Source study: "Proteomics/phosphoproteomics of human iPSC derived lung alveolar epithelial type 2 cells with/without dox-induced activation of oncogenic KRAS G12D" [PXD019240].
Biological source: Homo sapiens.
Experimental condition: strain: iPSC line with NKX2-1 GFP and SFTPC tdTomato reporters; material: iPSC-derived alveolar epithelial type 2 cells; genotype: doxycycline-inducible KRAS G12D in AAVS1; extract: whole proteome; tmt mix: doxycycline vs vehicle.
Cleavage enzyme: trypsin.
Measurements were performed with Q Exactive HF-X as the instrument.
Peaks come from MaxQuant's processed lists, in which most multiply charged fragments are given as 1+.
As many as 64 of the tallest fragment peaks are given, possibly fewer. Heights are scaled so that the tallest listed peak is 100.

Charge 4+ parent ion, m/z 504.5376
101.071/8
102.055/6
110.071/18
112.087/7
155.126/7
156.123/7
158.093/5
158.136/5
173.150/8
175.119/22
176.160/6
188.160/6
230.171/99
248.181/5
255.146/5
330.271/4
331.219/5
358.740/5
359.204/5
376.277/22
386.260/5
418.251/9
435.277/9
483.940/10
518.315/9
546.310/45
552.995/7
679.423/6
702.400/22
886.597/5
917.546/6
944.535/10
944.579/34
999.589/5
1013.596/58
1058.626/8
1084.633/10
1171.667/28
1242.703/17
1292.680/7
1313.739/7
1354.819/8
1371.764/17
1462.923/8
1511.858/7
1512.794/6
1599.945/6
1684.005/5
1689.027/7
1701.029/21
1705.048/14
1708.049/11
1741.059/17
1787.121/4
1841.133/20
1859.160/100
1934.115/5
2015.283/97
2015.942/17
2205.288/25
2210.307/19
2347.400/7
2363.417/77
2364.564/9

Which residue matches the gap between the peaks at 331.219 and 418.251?
The gap amounts to 87.032; the matching residue is serine (S) at residue mass 87.032.

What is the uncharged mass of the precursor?
2014.121 Da, where the mass equals 4 times (m/z − 1.00728).

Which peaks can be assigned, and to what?
imm Q 101.071; imm E 102.055; imm R-NH3 112.087; y1-NH3 158.093; y1 175.119; cleaved tag 230.171; y2-NH3 255.146; b1 331.219; y3 359.204; b2 418.251; a3 518.315; b3 546.310; b5 702.400; y7 1013.596; y8 1084.633; y9 1171.667; y10 1242.703; y11 1313.739

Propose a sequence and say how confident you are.
[+229.1629]-TSQVGAASAPAK[+229.1629]ESPR
Certainty: confident

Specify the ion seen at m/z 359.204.
Ion: y3. m/z: 359.204. Corresponds to the last 3 residues (SPR), charge 1+.

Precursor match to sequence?
The calculated m/z comes out at 504.5376, for an error of 0.0 ppm.

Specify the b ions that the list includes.
b1, b2, b3 and b5.

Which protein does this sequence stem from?
Treacle protein (TCOF1, Q13428), residues 368 to 383.